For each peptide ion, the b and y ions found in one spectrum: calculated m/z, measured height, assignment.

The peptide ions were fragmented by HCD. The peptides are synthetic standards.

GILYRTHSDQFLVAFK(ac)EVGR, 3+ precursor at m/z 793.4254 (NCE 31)
171.113	14	b2
175.119	13	y1
232.140	4	y2
284.197	8	b3
331.209	13	y3
389.216	6	y6++
460.251	7	y4
522.267	27	b9++
586.296	100	b10++
630.357	22	y5
659.831	89	b11++
716.373	39	b12++
765.907	13	b13++
777.425	48	y6
841.468	15	b7
848.462	97	y7
947.531	73	y8
1043.527	18	b9
1060.615	38	y9
1104.582	14	y18++
1207.683	14	y10
1318.654	6	b11

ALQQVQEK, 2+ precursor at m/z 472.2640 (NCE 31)
147.113	52	y1
185.128	87	b2
276.155	54	y2
313.187	20	b3
380.203	7	y6++
404.214	81	y3
441.246	6	b4
503.282	74	y4
631.341	62	y5
759.400	100	y6

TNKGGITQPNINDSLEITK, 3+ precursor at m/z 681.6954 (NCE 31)
147.113	25	y1
216.098	5	b2
248.160	28	y2
336.687	7	b7++
344.193	16	b3
361.245	16	y3
400.717	5	b8++
401.214	6	b4
458.236	7	b5
490.287	16	y4
506.265	4	b10++
562.807	8	b11++
571.320	57	b6
603.371	8	y5
622.330	84	y11++
672.367	39	b7
677.341	10	b13++
690.403	24	y6
800.426	98	b8
805.430	38	y7
919.473	100	y8
1011.522	14	b10
1032.557	41	y9
1146.600	25	y10
1243.653	49	y11

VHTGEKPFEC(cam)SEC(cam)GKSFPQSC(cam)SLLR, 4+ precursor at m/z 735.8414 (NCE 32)
175.119	15	y1
237.135	65	b2
288.203	4	y2
338.182	8	b3
368.195	24	y6++
401.287	2	y3
448.735	2	b8++
480.750	28	y8++
488.319	3	y4
513.256	4	b9++
524.246	2	b5
554.284	4	y9++
648.350	8	y5
652.341	4	b6
701.309	2	b12++
731.324	13	y18+++
735.382	100	y6
770.374	8	y13++
806.373	5	y20+++
809.835	3	b14++
834.895	3	y14++
863.440	11	y7
868.394	5	y22+++
878.411	9	y15++
902.077	23	y23+++
917.398	2	b16++
958.427	10	y16++
960.493	59	y8
1022.948	4	y17++
1096.482	4	y18++
1107.562	11	y9
1145.008	18	y19++
1194.594	16	y10
1379.710	2	y12

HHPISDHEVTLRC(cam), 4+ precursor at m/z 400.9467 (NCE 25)
138.066	11	b2++
179.048	8	y1
243.135	4	b4++
275.125	80	b2
275.465	22	b7+++
318.479	61	b8+++
324.679	3	y5++
335.150	18	y2
344.164	9	b6++
351.502	15	b9+++
372.178	3	b3
385.184	3	b10+++
412.694	48	b7++
442.887	53	y11+++
448.234	29	y3
457.729	16	y7++
474.913	3	b12+++
477.215	38	b8++
515.243	4	y8++
526.749	4	b9++
549.281	100	y4
558.759	59	y9++
577.273	3	b10++
615.301	15	y10++
648.350	38	y5
663.827	4	y11++
687.321	11	b6
777.392	13	y6

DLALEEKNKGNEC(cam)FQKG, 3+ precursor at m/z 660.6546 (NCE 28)
204.134	26	y2
229.118	76	b2
240.134	12	y4++
300.155	69	b3
332.193	4	y3
413.239	9	b4
479.261	4	y4
534.251	3	y9++
542.282	4	b5
591.272	6	y10++
606.815	1	b11++
639.292	9	y5
655.320	45	y11++
671.336	6	b12++
719.841	31	y12++
751.351	2	b13++
768.334	5	y6
784.362	61	y13++
824.885	4	b14++
840.904	71	y14++
876.423	100	y15++
882.377	5	y7
888.915	12	b15++
913.463	2	b8
939.399	12	y8
1067.494	2	y9
1181.537	4	y10

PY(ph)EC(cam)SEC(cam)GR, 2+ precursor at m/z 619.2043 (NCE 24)
232.140	8	y2
341.090	83	b2
392.171	35	y3
470.132	32	b3
521.214	17	y4
608.246	30	y5
630.163	20	b4
717.195	6	b5
768.276	44	y6
846.238	18	b6
897.319	100	y7
1006.268	5	b7
1140.349	52	y8

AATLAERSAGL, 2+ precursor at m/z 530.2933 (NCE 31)
132.102	10	y1
143.081	13	b2
189.123	14	y2
244.129	25	b3
260.160	1	y3
347.193	1	y4
352.190	1	y7++
357.213	4	b4
408.732	4	y8++
428.250	2	b5
459.256	5	y9++
464.746	1	b10++
503.294	8	y5
632.336	31	y6
703.373	100	y7
713.394	3	b7
800.426	4	b8
816.457	30	y8
871.463	10	b9
917.505	21	y9
928.485	6	b10
988.542	2	y10